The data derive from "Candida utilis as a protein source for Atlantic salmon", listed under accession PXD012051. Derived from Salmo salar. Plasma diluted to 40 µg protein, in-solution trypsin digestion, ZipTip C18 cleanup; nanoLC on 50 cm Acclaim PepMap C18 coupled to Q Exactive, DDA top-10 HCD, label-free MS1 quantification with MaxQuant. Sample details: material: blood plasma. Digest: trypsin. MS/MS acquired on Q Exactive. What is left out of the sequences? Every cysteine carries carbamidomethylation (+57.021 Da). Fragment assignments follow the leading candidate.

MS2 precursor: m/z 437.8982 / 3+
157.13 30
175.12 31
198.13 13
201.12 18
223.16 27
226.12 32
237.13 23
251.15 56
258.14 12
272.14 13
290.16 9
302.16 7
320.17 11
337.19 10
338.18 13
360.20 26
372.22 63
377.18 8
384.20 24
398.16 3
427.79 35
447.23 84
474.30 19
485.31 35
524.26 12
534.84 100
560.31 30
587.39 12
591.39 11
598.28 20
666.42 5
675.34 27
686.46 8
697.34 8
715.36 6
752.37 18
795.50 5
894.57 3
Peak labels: {"447.23": "y4", "251.15": "b2", "175.12": "y1", "560.31": "y5", "223.16": "a2", "675.34": "y6", "360.20": "y3", "752.37": "b6", "201.12": "int. LS", "272.14": "y2-NH3", "338.18": "b3", "524.26": "b4", "320.17": "b3-H2O"}
Potential peptides:
1. HLSWLDLSANR (99%)
Modifications: none
Chemical formula: C58H90N18O17
Theoretical neutral mass: 1310.6731 Da
Mass error: -0.3 ppm
Bond coverage: 8 of 10
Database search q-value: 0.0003
Taxon: Salmo salar
Precursor neutral mass: 1310.673 Da
Order not fixed by the main ion series: H1-L2, A9-N10